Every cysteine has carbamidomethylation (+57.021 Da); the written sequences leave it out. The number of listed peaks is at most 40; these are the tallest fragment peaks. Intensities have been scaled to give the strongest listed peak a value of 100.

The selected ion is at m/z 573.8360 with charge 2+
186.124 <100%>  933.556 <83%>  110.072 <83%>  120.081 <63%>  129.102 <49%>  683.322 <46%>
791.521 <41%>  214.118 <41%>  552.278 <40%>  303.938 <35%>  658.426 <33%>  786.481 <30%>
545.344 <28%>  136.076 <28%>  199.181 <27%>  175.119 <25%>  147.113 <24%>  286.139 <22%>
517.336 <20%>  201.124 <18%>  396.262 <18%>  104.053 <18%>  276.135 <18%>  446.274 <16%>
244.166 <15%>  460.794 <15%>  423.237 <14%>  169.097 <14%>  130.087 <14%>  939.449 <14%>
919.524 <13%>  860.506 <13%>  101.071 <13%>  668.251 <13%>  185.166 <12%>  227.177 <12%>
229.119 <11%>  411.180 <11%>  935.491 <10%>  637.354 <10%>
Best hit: NVFQLVATVR, probability 0.99
Mods: none
Chemical formula: C52H87N15O14
Calculated monoisotopic mass: 1145.6557 Da
Matched intensity: 39%
Backbone bonds with an ion: 6 of 9
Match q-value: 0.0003
Protein match: Probable RNA polymerase II nuclear localization protein SLC7A6OS (Slc7a6os, Q7TPE5)
Position in protein: 54-63
Order not shown by the fragments: N1-V2, A7-V9
Peaks accounted for:
Imm-Q 101.07
Imm-F 120.08
y1 175.12
a2 186.12
b2 214.12
y4 446.27
y5 545.34
y6 658.43
y7 786.48
y8 933.56

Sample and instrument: The sample was prepared from Mus musculus. The proteins had been digested by trypsin. Data were collected with HCD fragmentation on Q Exactive HF-X.